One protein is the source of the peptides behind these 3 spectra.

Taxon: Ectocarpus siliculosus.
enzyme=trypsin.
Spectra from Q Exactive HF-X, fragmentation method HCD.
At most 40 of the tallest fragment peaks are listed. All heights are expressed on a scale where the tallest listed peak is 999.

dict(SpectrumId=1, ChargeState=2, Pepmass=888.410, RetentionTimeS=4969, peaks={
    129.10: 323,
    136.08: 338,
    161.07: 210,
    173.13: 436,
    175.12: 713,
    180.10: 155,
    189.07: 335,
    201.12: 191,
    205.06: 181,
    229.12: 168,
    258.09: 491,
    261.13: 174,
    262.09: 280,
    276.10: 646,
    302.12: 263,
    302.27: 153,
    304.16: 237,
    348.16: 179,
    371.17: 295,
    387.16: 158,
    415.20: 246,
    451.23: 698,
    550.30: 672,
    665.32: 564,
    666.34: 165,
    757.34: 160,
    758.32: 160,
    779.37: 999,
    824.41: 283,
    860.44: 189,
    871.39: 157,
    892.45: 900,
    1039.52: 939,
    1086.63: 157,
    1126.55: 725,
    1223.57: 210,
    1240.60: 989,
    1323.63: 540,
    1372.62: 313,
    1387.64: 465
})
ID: GMSIM(ox)NSFINDVFER (99%)
Annotation:
- a2+, 161.07
- internal-SI-CO, 173.13
- y1+, 175.12
- b2+, 189.07
- internal-SI, 201.12
- b3-H2O+, 258.09
- internal-IM(ox), 261.13
- internal-M(ox)N, 262.09
- b3+, 276.10
- y2+, 304.16
- internal-SIM(ox), 348.16
- b4-H2O+, 371.17
- y3+, 451.23
- y4+, 550.30
- y5+, 665.32
- y6+, 779.37
- y7+, 892.45
- y8+, 1039.52
- y9+, 1126.55
- y10-NH3+, 1223.57
- y10+, 1240.60
- y11-CH4SO+, 1323.63
- y11+, 1387.64

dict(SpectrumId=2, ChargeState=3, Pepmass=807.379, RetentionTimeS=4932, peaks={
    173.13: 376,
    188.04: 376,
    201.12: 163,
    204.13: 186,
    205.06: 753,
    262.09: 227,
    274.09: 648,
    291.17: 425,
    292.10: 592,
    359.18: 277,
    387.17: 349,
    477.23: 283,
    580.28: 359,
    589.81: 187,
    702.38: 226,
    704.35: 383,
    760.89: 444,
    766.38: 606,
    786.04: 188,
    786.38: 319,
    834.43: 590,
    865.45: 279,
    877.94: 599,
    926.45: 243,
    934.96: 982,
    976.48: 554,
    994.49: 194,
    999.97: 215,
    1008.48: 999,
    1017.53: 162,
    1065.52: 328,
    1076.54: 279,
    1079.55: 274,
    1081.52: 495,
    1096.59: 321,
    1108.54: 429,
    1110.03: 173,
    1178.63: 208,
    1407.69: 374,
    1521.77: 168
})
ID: GM(ox)SIM(ox)NSFINDVFERVAGESGK (99%)
Annotation:
- internal-SI-CO, 173.13
- internal-SI, 201.12
- y2+, 204.13
- b2+, 205.06
- internal-M(ox)N, 262.09
- b3-H2O+, 274.09
- y3+, 291.17
- b3+, 292.10
- b4-H2O+, 387.17
- y5+, 477.23
- y11++, 589.81
- y13++, 704.35
- y14++, 760.89
- precursor-CH4SO+++, 786.04
- precursor-CH4SO+++ 13C, 786.38
- y15++, 834.43
- y16++, 877.94
- y17-NH3++, 926.45
- y17++, 934.96
- y18-CH4SO++, 976.48
- y18-NH3++, 999.97
- y18++, 1008.48
- y20-CH4SO++, 1076.54
- y10+, 1079.55
- y20++, 1108.54
- y11+, 1178.63
- y13+, 1407.69

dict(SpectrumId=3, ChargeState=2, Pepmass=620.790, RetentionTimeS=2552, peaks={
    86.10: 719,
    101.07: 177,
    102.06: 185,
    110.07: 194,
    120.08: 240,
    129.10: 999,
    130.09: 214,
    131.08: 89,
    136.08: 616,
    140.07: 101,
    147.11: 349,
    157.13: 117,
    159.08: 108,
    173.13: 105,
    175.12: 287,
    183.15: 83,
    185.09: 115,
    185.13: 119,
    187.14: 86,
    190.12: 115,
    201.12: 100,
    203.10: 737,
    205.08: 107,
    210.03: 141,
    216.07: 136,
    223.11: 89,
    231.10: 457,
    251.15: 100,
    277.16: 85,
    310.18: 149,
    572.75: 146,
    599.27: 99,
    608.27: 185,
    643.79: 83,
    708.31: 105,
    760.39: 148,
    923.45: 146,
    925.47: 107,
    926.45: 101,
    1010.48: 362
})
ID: TESYSSYIYK (99%)
Annotation:
- imm L/I, 86.10
- imm E, 102.06
- y1-H2O+, 129.10
- y1-NH3+, 130.09
- imm Y, 136.08
- y1+, 147.11
- a2+, 203.10
- b2+, 231.10
- internal-YI, 277.16
- y2+, 310.18
- y6+, 760.39
- y7+, 923.45
- y8+, 1010.48

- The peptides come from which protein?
  Histone H2B (Esi_0037_0094, D7FWI8).

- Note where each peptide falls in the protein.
  TESYSSYIYK (26-35), GMSIMNSFINDVFER (50-64), GMSIMNSFINDVFERVAGESGK (50-71).

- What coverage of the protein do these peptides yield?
  The protein has 116 residues and they cover 32 of them (28%).